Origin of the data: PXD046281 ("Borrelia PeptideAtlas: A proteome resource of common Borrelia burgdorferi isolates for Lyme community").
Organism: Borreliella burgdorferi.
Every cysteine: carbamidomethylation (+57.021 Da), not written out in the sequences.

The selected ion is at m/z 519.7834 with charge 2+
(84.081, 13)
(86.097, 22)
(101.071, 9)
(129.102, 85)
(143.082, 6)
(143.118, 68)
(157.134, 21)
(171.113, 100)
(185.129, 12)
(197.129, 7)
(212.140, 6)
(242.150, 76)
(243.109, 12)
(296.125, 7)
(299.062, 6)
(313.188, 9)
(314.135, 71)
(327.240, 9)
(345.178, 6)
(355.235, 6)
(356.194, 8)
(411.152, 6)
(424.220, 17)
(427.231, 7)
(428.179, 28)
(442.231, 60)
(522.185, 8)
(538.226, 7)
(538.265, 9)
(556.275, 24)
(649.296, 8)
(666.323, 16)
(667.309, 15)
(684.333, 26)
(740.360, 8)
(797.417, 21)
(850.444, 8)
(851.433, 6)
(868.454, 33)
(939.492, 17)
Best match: VAAIKIT(+79.97)DK - almost certain, 99%
Modifications: phosphorylation on T7 | Formula: C43H80N11O16P | Calculated monoisotopic mass: 1037.5522 Da | Precursor mass error: +0.0 ppm | Intensity explained: 65% | Backbone bonds with an ion: 4 of 8 | Residues whose order the peaks leave open: K5-K9
Explained peaks:
ion	m/z
y5	684.33
y6	797.42
y7	868.45
y8	939.49
b2	171.11
b3	242.15
b4	355.24
y1-H2O	129.10
y3-H3PO4	345.18
y4-H2O	538.23
y5-H2O	666.32
y5-NH3	667.31
y7-H2O	850.44
y7-NH3	851.43
a2	143.12
a4	327.24
internal-AA	143.08
internal-AI-CO	157.13
internal-AI	185.13
K-NH3 immonium	84.08
L/I immonium	86.10